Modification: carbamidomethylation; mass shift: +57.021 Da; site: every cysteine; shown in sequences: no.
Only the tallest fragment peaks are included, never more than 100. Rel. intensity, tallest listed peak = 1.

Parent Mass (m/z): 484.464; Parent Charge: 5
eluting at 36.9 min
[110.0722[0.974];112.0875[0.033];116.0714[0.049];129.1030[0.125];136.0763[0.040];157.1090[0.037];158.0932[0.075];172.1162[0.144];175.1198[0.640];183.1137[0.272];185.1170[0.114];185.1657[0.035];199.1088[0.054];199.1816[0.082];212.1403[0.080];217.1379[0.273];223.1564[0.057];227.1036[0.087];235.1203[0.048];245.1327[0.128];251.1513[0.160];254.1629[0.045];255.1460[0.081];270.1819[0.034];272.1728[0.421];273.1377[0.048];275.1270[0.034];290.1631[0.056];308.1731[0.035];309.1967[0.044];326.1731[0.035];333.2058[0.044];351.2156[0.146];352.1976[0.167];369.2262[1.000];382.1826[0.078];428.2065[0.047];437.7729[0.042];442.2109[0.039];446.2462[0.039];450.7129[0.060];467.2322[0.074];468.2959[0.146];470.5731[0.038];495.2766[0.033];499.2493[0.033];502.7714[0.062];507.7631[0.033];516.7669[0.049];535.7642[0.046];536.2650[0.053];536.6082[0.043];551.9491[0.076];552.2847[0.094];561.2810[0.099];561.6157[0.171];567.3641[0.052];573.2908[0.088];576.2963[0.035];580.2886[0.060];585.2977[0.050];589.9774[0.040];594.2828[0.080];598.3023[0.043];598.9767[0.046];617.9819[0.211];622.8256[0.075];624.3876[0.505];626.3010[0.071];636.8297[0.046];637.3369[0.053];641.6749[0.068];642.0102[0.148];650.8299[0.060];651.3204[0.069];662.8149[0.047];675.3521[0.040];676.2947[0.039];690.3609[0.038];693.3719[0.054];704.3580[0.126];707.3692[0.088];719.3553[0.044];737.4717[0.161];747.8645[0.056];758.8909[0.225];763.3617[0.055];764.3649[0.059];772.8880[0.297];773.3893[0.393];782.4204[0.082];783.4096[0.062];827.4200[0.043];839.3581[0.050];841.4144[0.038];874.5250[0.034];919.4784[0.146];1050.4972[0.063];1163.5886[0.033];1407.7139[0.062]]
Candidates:
#1 MLIHMRHPEVYHHLGVVPPR | confident, 99%
Formula: C110H172N34O24S2; Share of listed intensity explained: 70%; Species: Homo sapiens; Precursor neutral mass: 2417.284 Da; Order not fixed by the main ion series: M1-L2, I3-H4, M5-R6, P8-E9
Annotation:
- 175.1198: y1
- 272.1728: y2
- 369.2262: y3
- 185.1170: y3^2
- 468.2959: y4
- 567.3641: y5
- 624.3876: y6
- 737.4717: y7
- 874.5250: y8
- 437.7729: y8^2
- 642.0102: y16^3
- 245.1327: b2
- 495.2766: b4
- 782.4204: b6
- 919.4784: b7
- 573.2908: b9^2
- 622.8256: b10^2
- 1407.7139: b11
- 704.3580: b11^2
- 772.8880: b12^2
- 841.4144: b13^2
- 561.2810: b13^3
- 598.9767: b14^3
- 617.9819: b15^3
- 157.1090: y1-18
- 158.0932: y1-17
- 254.1629: y2-18
- 255.1460: y2-17
- 351.2156: y3-18
- 352.1976: y3-17
- 693.3719: y12-17^2
- 217.1379: a2
- 199.1088: internal PE-28
- 223.1564: internal IH-28
- 227.1036: internal PE
- 235.1203: internal HP
- 251.1513: internal IH
- 270.1819: internal LGV
- 275.1270: internal HH
- 308.1731: internal HLG
- 326.1731: internal PEV
- 626.3010: internal PEVYH
- 110.0722: immonium H
- 112.0875: immonium R-17
- 136.0763: immonium Y
- 561.6157: b13^3 13C
- 773.3893: b12^2 13C

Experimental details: Derived from Homo sapiens. The protease here was trypsin. Tandem mass spectra were obtained by HCD.